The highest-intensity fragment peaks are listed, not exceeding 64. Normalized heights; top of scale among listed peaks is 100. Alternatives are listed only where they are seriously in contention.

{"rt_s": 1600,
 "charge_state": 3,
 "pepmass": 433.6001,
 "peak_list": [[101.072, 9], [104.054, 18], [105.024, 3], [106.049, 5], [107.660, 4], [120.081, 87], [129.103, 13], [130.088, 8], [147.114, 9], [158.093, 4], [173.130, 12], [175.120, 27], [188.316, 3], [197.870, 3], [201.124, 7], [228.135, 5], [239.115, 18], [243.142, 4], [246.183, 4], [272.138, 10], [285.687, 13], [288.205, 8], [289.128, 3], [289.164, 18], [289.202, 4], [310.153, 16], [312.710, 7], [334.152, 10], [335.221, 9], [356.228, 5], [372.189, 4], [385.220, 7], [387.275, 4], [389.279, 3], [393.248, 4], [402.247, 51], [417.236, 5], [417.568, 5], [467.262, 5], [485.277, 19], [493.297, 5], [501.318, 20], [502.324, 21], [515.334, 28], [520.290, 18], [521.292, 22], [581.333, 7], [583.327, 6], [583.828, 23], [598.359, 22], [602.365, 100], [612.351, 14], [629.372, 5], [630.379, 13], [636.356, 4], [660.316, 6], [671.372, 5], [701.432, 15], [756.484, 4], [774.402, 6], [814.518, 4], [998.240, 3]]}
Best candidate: LNKEIVSLINR, almost certain, 99%
Modified residues: none; Chemical formula: C57H103N17O17; Calculated mass: 1297.7718 Da; Error: +5.1 ppm; Explained intensity: 44%; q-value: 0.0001
Annotated peaks: y1-NH3 (158.093) | int(SL-CO) (173.130) | y1 (175.120) | int(SL) (201.124) | b2 (228.135) | b4++ (243.142) | y2-NH3 (272.138) | y2 (289.164) | b3 (356.228) | int(NKE) (372.189) | y3-NH3 (385.220) | y3 (402.247) | b4-H2O (467.262) | b4 (485.277) | y4 (515.334) | b5-NH3 (581.333) | b5 (598.359) | y5 (602.365) | y6 (701.432) | y7 (814.518)
Another precursor seems to contribute: THAPLFQNVLR (3+, m/z 432.58): b2 (239.115) | y2 (288.205) | b3 (310.153) | y3 (387.275) | y4 (501.318) | b5 (520.290) | y5 (629.372)

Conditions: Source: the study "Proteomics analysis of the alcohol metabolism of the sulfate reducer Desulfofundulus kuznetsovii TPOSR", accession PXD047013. organism=Desulfofundulus sp. TPOSR. Recorded for this sample: strain: TPOSR (DSM 110707); genome: GCF_011393055.1; material: cells; treatment: lactate (20 mM) as electron donor; time: mid-exponential phase. Proteolysis: trypsin. Spectra were recorded on Orbitrap Exploris 480 using HCD fragmentation.